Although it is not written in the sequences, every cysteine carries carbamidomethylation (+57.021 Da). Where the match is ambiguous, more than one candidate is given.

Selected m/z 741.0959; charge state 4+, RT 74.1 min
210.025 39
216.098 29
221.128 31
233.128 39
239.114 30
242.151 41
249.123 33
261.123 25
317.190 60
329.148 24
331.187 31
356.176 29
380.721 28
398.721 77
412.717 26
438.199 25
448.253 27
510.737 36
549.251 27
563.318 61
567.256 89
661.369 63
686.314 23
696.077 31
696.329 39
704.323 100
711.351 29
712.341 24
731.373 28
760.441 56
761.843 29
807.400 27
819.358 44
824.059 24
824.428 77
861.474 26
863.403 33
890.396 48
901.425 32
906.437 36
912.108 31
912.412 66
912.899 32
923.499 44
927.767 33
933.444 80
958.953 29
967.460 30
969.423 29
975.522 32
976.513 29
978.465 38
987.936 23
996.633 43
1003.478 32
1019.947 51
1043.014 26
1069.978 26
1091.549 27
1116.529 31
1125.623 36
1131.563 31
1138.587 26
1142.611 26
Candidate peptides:
1) YPIEHGIITNWDDM(+15.99)EKIWHHTFY (99%)
Modified residues: oxidation on M14
Molecular formula: C139H189N33O38S
Bonds covered: 14 of 22
Neutral mass: 2960.354 Da
Fragment assignments: 233.13 [a2] | 261.12 [b2] | 329.15 [y2] | 549.25 [y4-H2O] | 567.26 [y4] | 686.31 [y5-H2O] | 704.32 [y5] | 711.35 [b12-H2O²⁺] | 761.84 [y11²⁺] | 819.36 [y12²⁺] | 863.40 [y20³⁺] | 890.40 [y6] | 912.41 [y13²⁺] | 923.50 [b8] | 933.44 [y22³⁺] | 969.42 [y14²⁺] | 1003.48 [y7] | 1019.95 [y15²⁺] | 1131.56 [y8] | 1138.59 [b10]

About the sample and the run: The biological material was derived from Homo sapiens. The data were collected using HCD fragmentation.